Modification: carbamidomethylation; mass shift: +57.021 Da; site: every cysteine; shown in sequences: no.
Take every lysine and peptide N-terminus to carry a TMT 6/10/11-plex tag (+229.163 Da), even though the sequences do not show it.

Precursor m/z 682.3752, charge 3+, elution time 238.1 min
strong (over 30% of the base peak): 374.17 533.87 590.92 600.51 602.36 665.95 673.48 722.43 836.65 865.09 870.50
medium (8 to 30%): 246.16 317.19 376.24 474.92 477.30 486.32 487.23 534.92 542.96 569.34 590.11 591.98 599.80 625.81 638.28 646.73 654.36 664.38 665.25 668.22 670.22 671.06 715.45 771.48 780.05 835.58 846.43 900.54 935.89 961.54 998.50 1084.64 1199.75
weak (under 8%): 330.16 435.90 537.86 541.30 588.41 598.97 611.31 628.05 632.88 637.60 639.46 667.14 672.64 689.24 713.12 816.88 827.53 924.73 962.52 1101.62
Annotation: 246.16 -> y2, 317.19 -> y3, 374.17 -> y4, 602.36 -> y6, 715.45 -> y7, 846.43 -> y8, 961.54 -> y9, 537.86 -> y10^2, 588.41 -> y11^2, 638.28 -> y12^2, 816.88 -> y15^2, 771.48 -> b5, 870.50 -> b6, 486.32 -> b7^2, 1084.64 -> b8, 542.96 -> b8^2, 1199.75 -> b9, 600.51 -> b9^2, 665.95 -> b10^2, 722.43 -> b11^2, 780.05 -> b12^2, 836.65 -> b13^2, 865.09 -> b14^2, 900.54 -> b15^2, 935.89 -> b16^2, 654.36 -> b4-H2O, 533.87 -> b8-H2O^2, 827.53 -> b13-H2O^2, 962.52 -> y9 iso1
ID: LAEEVVTLDMLDLGAAR
Confidence: secure, 99%
Modifications: only the fixed ones
Error: -1.9 ppm
Matched intensity: 63%
Bonds covered: 13 of 16
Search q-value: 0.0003
Neutral mass: 2044.104 Da

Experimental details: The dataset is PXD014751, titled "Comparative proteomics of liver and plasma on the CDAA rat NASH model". Sample species: Rattus norvegicus. Sample details: strain: Han Wistar (RjHan:WI); time: 12 weeks on diet; diet: CDAA and CSAA animals mixed in one TMT plex. The sample was digested using trypsin. Precursors were fragmented using CID; instrument: Orbitrap Fusion Lumos. Fragment masses are of low resolution, good to about 0.5 m/z.